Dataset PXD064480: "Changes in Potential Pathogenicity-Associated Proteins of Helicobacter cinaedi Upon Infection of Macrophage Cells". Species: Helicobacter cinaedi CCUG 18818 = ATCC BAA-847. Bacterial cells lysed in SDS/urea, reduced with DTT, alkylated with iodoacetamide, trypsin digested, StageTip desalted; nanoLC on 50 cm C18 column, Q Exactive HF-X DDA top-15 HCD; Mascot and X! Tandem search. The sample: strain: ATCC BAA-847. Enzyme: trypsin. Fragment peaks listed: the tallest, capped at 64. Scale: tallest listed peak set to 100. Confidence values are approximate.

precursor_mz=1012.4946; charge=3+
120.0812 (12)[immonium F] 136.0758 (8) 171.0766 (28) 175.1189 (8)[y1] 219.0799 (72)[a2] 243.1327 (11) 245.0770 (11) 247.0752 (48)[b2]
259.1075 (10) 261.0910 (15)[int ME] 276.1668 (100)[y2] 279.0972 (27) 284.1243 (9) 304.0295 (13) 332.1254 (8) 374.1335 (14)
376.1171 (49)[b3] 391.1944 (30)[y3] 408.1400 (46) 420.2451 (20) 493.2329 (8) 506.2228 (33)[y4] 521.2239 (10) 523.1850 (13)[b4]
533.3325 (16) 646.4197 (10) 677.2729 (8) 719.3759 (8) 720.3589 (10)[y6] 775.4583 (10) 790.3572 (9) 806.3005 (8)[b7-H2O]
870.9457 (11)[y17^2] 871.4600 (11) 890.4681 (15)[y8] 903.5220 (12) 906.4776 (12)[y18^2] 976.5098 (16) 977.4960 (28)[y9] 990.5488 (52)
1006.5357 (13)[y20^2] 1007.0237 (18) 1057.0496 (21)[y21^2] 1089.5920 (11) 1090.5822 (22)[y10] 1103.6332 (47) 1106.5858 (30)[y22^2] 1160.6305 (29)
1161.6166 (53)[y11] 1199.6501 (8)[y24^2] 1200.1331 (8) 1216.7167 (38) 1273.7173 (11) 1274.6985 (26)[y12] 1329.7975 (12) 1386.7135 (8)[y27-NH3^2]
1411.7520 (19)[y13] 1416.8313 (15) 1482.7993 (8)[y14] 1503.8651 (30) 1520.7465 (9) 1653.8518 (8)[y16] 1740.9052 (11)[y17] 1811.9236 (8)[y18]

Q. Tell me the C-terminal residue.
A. Residue: arginine (R).

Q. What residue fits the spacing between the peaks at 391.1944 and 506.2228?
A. The two peaks differ by 115.0284; this matches asparagine (N) with deamidation, residue mass 115.0269.

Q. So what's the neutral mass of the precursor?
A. With 1.00728 as the proton mass, (m/z − 1.00728) × 3 = 3034.462 Da.

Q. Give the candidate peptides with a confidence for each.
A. DMEFDSVVTSLASGNAHIALSGLTIN[Deamidated]DTR
Probability: 99%

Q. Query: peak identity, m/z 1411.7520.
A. For m/z 1411.7520, the assignment is y13: the last 13 residues (HIALSGLTINDTR), charge 1+.

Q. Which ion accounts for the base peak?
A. The peak at m/z 276.1668 is y2: the last 2 residues (TR), charge 1+.